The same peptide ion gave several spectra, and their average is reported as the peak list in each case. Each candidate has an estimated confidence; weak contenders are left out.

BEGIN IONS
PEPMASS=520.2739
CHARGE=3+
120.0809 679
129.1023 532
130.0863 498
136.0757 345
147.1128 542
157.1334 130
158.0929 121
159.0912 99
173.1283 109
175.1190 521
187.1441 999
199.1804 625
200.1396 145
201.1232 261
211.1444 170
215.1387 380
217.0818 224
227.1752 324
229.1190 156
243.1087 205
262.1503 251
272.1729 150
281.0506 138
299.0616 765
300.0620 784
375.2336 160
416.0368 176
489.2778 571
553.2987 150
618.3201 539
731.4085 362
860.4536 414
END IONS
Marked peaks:
187.1441  a2
489.2778  y4
618.3201  y5
175.1190  y1
860.4536  y7
215.1387  b2
731.4085  y6
262.1503  y2
243.1087  internal AGN
375.2336  y3
553.2987  b6-NH3
158.0929  y1-NH3
ID: TIAGNIEELENISR
Conf.: 99%
Runners-up: none
Modifications: none
Formula: C65H111N19O25
Protein's organism: Escherichia coli

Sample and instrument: Derived from Escherichia coli. Peptide fragmentation: HCD.